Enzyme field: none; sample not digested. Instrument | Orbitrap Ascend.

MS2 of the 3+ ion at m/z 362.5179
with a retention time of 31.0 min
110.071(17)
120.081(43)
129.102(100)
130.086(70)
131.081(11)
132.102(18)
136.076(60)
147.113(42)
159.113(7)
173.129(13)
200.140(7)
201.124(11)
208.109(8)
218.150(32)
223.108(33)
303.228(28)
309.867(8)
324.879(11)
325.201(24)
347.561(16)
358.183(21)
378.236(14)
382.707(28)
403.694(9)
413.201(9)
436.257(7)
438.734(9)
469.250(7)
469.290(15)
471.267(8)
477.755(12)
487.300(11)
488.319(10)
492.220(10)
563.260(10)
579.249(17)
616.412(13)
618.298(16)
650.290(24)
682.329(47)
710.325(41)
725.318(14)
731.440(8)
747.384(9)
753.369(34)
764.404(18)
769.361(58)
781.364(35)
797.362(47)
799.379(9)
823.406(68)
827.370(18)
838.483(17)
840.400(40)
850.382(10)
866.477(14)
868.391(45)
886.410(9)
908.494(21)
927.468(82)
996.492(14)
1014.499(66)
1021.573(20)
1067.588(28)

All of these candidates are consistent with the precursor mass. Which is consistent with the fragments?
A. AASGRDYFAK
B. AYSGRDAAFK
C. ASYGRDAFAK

Best fit: C
Matched b and y ions per candidate: 4 for A, 6 for B and 9 for C.

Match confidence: 99%
Matched peaks: y1-H2O 129.102; y8 927.468; y1-NH3 130.086; y9 1014.499; immonium Y 136.076; b8 868.391; immonium F 120.081; y1 147.113; a8 840.400; y2 218.150; y7++ 382.707; b6 650.290; y7 764.404; y9-H2O 996.492; y2-NH3 201.124; a2 131.081; int YGRD 492.220; b8-H2O 850.382; y7-NH3 747.384; y2-H2O 200.140; y4 436.257